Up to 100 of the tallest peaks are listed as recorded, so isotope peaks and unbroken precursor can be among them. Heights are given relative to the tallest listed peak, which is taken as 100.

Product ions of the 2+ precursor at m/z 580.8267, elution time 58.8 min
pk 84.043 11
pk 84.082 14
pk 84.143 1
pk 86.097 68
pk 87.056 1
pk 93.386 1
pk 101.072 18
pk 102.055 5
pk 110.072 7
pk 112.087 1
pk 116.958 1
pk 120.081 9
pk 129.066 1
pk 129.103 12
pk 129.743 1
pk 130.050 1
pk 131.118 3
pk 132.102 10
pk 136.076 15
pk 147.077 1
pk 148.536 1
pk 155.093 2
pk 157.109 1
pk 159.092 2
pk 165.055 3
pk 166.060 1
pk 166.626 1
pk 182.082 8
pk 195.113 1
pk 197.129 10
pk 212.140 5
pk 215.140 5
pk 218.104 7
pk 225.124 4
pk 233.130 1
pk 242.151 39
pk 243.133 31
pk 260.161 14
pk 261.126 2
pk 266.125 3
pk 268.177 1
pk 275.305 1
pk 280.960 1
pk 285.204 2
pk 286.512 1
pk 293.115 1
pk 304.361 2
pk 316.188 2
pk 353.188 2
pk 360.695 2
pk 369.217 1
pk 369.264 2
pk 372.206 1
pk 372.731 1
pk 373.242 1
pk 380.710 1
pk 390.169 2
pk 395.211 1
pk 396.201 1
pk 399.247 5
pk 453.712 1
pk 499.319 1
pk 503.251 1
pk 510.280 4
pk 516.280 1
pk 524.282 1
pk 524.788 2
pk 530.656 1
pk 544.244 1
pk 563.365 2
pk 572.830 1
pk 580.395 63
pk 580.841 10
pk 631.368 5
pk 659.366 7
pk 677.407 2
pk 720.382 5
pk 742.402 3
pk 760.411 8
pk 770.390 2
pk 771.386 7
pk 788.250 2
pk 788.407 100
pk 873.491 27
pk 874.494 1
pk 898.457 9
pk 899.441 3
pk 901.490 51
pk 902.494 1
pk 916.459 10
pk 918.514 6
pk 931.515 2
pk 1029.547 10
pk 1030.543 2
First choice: KRNPYEIQL (0.99)
Modified residues: none | Chemical formula: C52H85N15O15 | Backbone bonds with an ion: 6 of 8 | Protein: Pentraxin-related protein PTX3 (PTX3, P26022) | Position in protein: 230-238
Matched peaks: 788.407: b6; 86.097: imm(L/I); 901.490: b7; 242.151: y2-H2O; 243.133: y2-NH3; 873.491: a7; 101.072: imm(Q); 136.076: imm(Y); 84.082: imm(K-NH3); 260.161: y2; 1029.547: b8; 132.102: y1; 760.411: a6; 771.386: b6-NH3; 659.366: b5; 399.247: b3; 102.055: imm(E); 631.368: a5; 770.390: b6-H2O; 390.169: internal PYE; 285.204: b2; 1030.543: b8 M+1; 261.126: internal PY; 373.242: y3; 112.087: imm(R-NH3); 268.177: b2-NH3; 233.130: internal PY-CO; 293.115: internal YE; 503.251: internal PYEI; 87.056: imm(N); 902.494: b7 M+1; 874.494: a7 M+1

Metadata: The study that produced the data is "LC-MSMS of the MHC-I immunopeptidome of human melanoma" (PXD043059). The material is from Homo sapiens. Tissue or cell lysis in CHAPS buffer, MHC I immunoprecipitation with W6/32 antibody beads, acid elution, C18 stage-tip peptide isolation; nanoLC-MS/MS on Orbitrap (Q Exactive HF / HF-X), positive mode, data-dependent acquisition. Experimental condition: extract: MHC class I immunoprecipitated peptides. The samples were not digested with a protease.